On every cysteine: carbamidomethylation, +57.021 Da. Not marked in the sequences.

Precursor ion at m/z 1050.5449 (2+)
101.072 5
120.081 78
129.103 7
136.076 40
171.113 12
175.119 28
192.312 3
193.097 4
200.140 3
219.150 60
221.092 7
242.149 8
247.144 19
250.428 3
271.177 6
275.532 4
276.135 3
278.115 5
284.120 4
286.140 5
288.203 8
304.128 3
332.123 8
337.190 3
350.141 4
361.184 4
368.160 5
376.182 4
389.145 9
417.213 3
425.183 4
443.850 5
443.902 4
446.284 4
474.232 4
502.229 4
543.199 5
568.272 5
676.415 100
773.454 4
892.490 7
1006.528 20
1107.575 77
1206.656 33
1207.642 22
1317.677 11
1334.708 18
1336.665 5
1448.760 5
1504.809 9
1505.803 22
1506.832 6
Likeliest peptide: FVEGYGLQVTNTDGAFIIR
Est. probability: 99%
PTMs: none
Chemical formula: C96H146N24O29
Calculated monoisotopic mass: 2099.0688 Da
Precursor mass error: +3.1 ppm
Bonds covered: 11 of 18
Observed mass: 2099.075 Da
Order taken from the database: F1-V2, G4-Y5, G6-L7, T12-D13, G14-I17
Peak annotations: 101.072 [imm Q], 120.081 [imm F], 136.076 [imm Y], 171.113 [int(GL)], 175.119 [y1], 193.097 [int(GY-CO)], 219.150 [a2], 221.092 [int(GY)], 242.149 [int(LQ)], 247.144 [b2], 271.177 [y2-NH3], 276.135 [int(GAF)], 278.115 [int(GYG)], 286.140 [int(VEG)], 288.203 [y2], 376.182 [b3], 676.415 [y6], 892.490 [y8], 1006.528 [y9], 1107.575 [y10], 1206.656 [y11], 1317.677 [y12-NH3], 1334.708 [y12], 1504.809 [y14]

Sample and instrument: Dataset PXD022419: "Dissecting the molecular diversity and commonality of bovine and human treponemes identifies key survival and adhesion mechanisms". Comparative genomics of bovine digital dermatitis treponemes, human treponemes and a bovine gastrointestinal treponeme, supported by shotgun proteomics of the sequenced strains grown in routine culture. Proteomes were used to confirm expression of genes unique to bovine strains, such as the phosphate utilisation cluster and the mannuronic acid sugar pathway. The sample: material: cell pellet. The proteins were cleaved with trypsin. Acquisition instrument: Q Exactive.